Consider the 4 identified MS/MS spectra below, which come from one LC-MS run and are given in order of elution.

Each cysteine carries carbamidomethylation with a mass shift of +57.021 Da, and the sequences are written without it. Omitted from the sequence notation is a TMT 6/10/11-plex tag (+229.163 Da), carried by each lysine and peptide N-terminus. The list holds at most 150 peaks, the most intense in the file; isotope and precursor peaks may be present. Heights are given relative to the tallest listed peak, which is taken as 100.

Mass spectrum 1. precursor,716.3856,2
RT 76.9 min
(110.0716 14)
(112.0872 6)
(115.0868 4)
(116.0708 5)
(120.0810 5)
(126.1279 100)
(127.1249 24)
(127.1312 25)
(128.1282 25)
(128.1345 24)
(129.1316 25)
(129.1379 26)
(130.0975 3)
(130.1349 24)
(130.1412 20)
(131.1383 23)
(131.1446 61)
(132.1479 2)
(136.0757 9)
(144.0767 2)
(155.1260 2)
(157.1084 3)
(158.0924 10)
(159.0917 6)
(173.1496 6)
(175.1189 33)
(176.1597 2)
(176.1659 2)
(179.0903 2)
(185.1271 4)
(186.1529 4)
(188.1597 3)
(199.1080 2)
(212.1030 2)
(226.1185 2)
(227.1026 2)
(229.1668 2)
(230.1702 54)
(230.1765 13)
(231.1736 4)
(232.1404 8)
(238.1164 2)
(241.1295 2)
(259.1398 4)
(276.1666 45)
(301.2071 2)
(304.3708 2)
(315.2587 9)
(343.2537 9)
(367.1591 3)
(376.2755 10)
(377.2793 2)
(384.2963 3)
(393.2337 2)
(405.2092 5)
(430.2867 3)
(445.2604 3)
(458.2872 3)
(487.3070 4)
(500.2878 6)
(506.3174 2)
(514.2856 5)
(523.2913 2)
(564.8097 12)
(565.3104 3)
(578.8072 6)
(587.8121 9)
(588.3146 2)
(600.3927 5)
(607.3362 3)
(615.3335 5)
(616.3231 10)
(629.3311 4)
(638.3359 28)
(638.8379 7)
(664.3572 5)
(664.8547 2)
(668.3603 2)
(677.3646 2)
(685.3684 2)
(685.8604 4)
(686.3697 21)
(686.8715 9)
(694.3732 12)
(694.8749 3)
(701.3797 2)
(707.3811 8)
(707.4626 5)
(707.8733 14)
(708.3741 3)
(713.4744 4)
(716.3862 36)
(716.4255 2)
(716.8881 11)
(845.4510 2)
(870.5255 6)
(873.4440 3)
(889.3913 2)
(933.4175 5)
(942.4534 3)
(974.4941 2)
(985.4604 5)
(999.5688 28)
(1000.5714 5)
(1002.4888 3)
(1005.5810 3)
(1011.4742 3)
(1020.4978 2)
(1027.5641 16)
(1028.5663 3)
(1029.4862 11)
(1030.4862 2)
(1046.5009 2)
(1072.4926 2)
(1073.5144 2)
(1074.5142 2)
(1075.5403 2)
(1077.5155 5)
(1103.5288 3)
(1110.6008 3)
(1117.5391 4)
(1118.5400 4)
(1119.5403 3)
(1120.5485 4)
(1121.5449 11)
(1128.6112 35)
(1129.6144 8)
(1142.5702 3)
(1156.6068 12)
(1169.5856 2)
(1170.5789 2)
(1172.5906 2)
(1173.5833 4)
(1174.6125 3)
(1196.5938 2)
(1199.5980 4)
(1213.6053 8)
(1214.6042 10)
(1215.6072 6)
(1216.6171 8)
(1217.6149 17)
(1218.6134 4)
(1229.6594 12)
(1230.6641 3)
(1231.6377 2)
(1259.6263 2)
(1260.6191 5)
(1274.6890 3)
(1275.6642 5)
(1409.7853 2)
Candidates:
1. ISGLIYEETR with a sodium ion in place of a proton (+21.982 Da); the site is not settled - probable, 90%
Peak identities: immonium R-NH3 at 112.09, reporter at 126.13, reporter at 127.12, reporter at 127.13, reporter at 128.13, reporter at 128.13, reporter at 129.13, reporter at 129.14, reporter at 130.13, reporter at 130.14, reporter at 131.14, reporter at 131.14, reporter+i at 132.15, immonium Y at 136.08, y1-H2O at 157.11, y1-NH3 at 158.09, y1 at 175.12, cleaved tag at 230.17, cleaved tag+i at 231.17, y2-NH3 at 259.14, y2 at 276.17, a1 at 315.26, b1 at 343.25, y3 at 405.21, b2 at 430.29, b3 at 487.31, b4 at 600.39, precursor-H2O^2 at 707.38, precursor-NH3^2 at 707.87, precursor-NH3^2+i at 708.37, b5 at 713.47, precursor^2 at 716.39, precursor^2+i at 716.89, y8-NH3 at 985.46, a7 at 999.57, a7+i at 1000.57, y8 at 1002.49, b7 at 1027.56, b7+i at 1028.57, y9-NH3 at 1072.49, a8 at 1128.61, a8+i at 1129.61, b8 at 1156.61

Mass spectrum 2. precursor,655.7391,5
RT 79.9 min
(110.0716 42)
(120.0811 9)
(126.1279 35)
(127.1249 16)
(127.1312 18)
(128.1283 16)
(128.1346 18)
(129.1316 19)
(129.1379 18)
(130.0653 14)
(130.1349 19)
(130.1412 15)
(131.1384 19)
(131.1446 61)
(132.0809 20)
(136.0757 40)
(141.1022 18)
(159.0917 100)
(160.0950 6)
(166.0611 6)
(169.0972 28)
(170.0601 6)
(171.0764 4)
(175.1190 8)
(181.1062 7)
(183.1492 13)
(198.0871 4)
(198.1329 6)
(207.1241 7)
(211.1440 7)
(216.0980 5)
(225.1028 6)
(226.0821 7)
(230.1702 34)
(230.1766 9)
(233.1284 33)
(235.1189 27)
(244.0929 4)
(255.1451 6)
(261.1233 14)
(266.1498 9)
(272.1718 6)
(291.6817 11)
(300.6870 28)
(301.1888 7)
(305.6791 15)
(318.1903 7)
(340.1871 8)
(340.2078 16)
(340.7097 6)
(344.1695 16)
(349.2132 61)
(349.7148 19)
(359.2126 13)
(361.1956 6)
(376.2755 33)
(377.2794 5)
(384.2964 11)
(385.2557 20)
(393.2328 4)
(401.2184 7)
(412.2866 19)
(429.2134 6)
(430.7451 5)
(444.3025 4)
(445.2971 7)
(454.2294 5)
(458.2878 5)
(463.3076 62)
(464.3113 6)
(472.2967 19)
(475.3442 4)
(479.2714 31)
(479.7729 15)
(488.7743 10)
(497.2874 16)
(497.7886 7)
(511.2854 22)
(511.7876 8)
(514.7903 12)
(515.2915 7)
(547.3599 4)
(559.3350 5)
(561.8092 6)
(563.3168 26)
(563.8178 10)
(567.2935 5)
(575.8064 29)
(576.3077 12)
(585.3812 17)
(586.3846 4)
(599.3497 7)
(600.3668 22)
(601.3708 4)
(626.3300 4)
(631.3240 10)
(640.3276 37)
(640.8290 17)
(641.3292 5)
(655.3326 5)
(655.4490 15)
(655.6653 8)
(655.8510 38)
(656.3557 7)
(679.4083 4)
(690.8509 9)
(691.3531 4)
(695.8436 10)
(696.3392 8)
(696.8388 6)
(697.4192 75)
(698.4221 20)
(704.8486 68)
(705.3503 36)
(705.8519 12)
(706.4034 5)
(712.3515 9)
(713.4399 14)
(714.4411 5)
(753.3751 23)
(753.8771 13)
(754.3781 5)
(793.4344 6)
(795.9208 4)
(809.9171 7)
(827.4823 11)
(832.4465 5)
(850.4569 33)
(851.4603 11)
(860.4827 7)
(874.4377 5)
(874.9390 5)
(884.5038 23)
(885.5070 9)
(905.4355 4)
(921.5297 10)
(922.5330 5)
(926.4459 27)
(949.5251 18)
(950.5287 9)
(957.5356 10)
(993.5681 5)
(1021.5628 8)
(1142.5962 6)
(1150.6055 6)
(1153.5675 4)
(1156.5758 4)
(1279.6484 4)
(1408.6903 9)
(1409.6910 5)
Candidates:
1. EIIQNGHEEEPLENTWPAPYPHSK as its M+1 isotope - confident, 99%
Peak identities: immonium H at 110.07, reporter at 126.13, reporter at 127.12, reporter at 127.13, reporter at 128.13, reporter at 128.13, reporter at 129.13, reporter at 129.14, reporter at 130.13, reporter at 130.14, reporter at 131.14, reporter at 131.14, immonium Y at 136.08, internal PA-CO at 141.10, immonium W at 159.09, immonium W+i at 160.10, internal PA at 169.10, internal PL-CO at 183.15, internal NT-H2O at 198.09, internal PH-CO at 207.12, internal PL at 211.14, internal NT at 216.10, internal EN-H2O at 226.08, cleaved tag at 230.17, internal PY-CO at 233.13, internal PH at 235.12, internal EN at 244.09, internal PY at 261.12, internal PAP at 266.15, y3-H2O^2 at 291.68, y3^2 at 300.69, y3^2+i at 301.19, internal EPL at 340.19, y4-H2O^2 at 340.21, y4-H2O^2+i at 340.71, y4^2 at 349.21, y4^2+i at 349.71, b1 at 359.21, y1 at 376.28, y1+i at 377.28, internal PAPY at 429.21, y5^2 at 430.75, a2 at 444.30, y2-H2O at 445.30, internal PLEN at 454.23, y2 at 463.31, y2+i at 464.31, b2 at 472.30, y6^2 at 479.27, y6^2+i at 479.77, b7^2 at 511.29, b7^2+i at 511.79, y7^2 at 514.79, y7^2+i at 515.29, y8^2 at 563.32, y8^2+i at 563.82, b8-NH3^2 at 567.29, b8^2 at 575.81, b8^2+i at 576.31, b3 at 585.38, b3+i at 586.38, y3 at 600.37, y3+i at 601.37, b9-H2O^2 at 631.32, b9^2 at 640.33, b9^2+i at 640.83, b9^2+2i at 641.33, y4-H2O at 679.41, b10-H2O^2 at 695.84, b10-H2O^2+i at 696.34, b10-H2O^2+2i at 696.84, y4 at 697.42, y4+i at 698.42, b10^2 at 704.85, b10^2+i at 705.35, b10^2+2i at 705.85, b4 at 713.44, b4+i at 714.44, b11^2 at 753.38, b11^2+i at 753.88, b11^2+2i at 754.38, b12^2 at 809.92, b5 at 827.48, y5 at 860.48, b13^2 at 874.44, b13^2+i at 874.94, b6 at 884.50, b6+i at 885.51, y6 at 957.54, a7 at 993.57, b7 at 1021.56, b8 at 1150.61, b9 at 1279.65, b10 at 1408.69, b10+i at 1409.69

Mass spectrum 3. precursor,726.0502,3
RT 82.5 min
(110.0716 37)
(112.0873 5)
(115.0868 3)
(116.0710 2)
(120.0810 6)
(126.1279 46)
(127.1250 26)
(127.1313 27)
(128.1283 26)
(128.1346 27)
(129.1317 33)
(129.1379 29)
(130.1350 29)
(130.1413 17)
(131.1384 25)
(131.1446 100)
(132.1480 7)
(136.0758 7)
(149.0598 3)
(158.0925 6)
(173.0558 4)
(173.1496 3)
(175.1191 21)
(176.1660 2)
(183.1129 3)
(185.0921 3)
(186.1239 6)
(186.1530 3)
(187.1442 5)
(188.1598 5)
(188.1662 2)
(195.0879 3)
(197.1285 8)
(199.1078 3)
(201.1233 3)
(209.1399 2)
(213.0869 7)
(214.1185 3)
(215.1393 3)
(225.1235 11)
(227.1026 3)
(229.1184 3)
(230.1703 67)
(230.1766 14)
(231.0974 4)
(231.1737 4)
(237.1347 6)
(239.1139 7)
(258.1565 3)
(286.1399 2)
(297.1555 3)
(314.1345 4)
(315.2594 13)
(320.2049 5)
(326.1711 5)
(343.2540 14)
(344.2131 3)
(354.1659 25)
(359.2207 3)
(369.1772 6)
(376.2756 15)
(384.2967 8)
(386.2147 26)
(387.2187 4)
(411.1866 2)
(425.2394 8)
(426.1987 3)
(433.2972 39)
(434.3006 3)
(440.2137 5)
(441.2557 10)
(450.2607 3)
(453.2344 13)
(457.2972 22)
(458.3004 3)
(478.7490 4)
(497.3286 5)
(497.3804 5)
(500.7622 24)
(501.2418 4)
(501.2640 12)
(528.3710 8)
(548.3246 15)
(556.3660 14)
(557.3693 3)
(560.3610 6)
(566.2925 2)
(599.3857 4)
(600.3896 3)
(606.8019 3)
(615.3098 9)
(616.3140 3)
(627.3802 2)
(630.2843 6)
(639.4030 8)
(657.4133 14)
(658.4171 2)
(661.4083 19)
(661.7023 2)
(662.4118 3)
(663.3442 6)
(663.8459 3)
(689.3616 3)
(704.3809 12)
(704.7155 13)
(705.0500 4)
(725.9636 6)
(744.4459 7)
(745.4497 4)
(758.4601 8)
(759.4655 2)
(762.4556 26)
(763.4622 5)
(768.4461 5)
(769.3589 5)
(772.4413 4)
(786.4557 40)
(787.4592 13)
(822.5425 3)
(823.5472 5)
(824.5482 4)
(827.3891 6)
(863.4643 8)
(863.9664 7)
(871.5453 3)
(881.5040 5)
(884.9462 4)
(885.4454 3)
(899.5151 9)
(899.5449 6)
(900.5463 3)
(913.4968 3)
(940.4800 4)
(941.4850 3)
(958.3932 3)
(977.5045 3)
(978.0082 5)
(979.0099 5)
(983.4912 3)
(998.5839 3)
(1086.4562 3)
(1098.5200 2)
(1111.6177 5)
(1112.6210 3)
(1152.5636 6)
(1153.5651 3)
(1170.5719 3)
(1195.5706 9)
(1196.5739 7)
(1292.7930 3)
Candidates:
1. INVTEIPDTLREDQM(ox)R as its M+1 isotope - confident, 99%
Peak identities: immonium R-NH3 at 112.09, reporter at 126.13, reporter at 127.13, reporter at 127.13, reporter at 128.13, reporter at 128.13, reporter at 129.13, reporter at 129.14, reporter at 130.14, reporter at 130.14, reporter at 131.14, reporter at 131.14, reporter+i at 132.15, y1-NH3 at 158.09, y1 at 175.12, cleaved tag at 230.17, cleaved tag+i at 231.17, y2-CH4SO at 258.16, internal PDT at 314.13, a1 at 315.26, internal IPD at 326.17, b1 at 343.25, y3-CH4SO at 386.21, y3-CH4SO+i at 387.22, b2 at 457.30, b2+i at 458.30, y4-CH4SO at 501.24, a3 at 528.37, b3 at 556.37, b3+i at 557.37, y10-NH3^2 at 630.28, b4-H2O at 639.40, b4 at 657.41, b4+i at 658.42, precursor-CH4SO^3 at 704.38, precursor-CH4SO^3+i at 704.72, precursor-CH4SO^3+2i at 705.05, a5 at 758.46, a5+i at 759.47, b5-H2O at 768.45, b5 at 786.46, b5+i at 787.46, b13^2 at 863.46, b13^2+i at 863.97, a6 at 871.55, b6 at 899.54, b6+i at 900.55, b8 at 1111.62, b8+i at 1112.62

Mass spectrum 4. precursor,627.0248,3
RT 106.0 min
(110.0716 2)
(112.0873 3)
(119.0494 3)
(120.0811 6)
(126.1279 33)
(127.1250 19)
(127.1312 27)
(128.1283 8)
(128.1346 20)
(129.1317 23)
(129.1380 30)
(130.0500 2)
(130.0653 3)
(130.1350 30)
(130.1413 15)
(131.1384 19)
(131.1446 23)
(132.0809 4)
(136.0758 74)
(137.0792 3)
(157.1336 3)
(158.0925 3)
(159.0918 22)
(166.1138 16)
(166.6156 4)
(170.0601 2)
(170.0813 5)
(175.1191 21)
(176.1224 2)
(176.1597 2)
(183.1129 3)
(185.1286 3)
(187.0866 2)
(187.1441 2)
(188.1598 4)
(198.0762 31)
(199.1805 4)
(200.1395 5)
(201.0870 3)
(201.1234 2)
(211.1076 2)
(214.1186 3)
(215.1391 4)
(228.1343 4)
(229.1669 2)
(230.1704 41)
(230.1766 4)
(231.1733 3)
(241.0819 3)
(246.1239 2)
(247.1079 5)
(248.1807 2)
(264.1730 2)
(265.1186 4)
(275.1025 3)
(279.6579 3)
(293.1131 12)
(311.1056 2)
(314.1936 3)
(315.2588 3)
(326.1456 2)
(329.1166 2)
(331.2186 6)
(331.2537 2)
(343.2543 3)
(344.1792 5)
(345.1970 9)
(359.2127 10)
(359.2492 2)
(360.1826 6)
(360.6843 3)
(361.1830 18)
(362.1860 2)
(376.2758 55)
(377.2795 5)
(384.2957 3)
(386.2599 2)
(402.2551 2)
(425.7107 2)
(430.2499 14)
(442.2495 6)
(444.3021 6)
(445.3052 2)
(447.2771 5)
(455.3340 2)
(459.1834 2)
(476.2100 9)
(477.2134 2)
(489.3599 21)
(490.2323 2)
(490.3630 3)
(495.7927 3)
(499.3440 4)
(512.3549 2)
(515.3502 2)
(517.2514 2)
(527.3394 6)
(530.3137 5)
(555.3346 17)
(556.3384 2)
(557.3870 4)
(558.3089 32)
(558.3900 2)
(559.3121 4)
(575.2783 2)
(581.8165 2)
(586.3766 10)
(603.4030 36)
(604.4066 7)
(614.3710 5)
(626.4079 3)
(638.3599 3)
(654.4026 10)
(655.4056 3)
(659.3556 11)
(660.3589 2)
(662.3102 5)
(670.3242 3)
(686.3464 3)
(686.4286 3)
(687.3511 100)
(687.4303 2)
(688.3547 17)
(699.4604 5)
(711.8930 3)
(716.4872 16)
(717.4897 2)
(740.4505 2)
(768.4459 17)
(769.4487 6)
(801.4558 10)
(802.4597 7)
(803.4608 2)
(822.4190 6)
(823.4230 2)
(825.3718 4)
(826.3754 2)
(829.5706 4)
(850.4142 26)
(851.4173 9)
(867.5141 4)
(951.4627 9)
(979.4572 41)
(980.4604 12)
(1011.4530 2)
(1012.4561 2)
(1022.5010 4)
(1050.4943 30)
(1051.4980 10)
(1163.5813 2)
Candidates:
1. Q(deam)AQEYEALLNIK - confident, 99%
Peak identities: reporter at 126.13, reporter at 127.13, reporter at 127.13, reporter at 128.13, reporter at 128.13, reporter at 129.13, reporter at 129.14, reporter at 130.14, reporter at 130.14, reporter at 131.14, reporter at 131.14, immonium Y at 136.08, immonium Y+i at 137.08, internal AL-CO at 157.13, internal AL at 185.13, internal LN-CO at 200.14, internal EA at 201.09, internal LN at 228.13, cleaved tag at 230.17, cleaved tag+i at 231.17, internal EY-CO at 265.12, internal EY-H2O at 275.10, internal EY at 293.11, a1 at 331.22, b1 at 359.21, y1-NH3 at 359.25, y1 at 376.28, y1+i at 377.28, a2 at 402.26, b2 at 430.25, y2 at 489.36, y2+i at 490.36, a3 at 530.31, b3 at 558.31, b3+i at 559.31, y3-NH3 at 586.38, y3 at 603.40, y3+i at 604.41, a4 at 659.36, a4+i at 660.36, b4-NH3 at 670.32, b4 at 687.35, b4+i at 688.35, y4-NH3 at 699.46, y4 at 716.49, y4+i at 717.49, a5 at 822.42, a5+i at 823.42, y5 at 829.57, b5 at 850.41, b5+i at 851.42, a6 at 951.46, b6 at 979.46, b6+i at 980.46, a7 at 1022.50, b7 at 1050.49, b7+i at 1051.50, b8 at 1163.58

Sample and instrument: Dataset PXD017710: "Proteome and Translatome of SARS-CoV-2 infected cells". The analysed material came from Homo sapiens. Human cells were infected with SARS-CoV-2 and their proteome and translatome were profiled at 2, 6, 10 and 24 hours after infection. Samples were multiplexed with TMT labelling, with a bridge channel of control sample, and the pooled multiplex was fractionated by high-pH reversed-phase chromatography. Methanol/chloroform precipitation, urea lysis, LysC/trypsin digestion, C18 SepPak desalting, TMT labelling, pooling, high-pH reversed-phase fractionation (8 fractions); Q Exactive HF. Experimental condition: run type: fraction series; material: cells; fraction: 3. Cleaved with trypsin. The mass spectrometer used was Q Exactive HF, with HCD as the fragmentation method.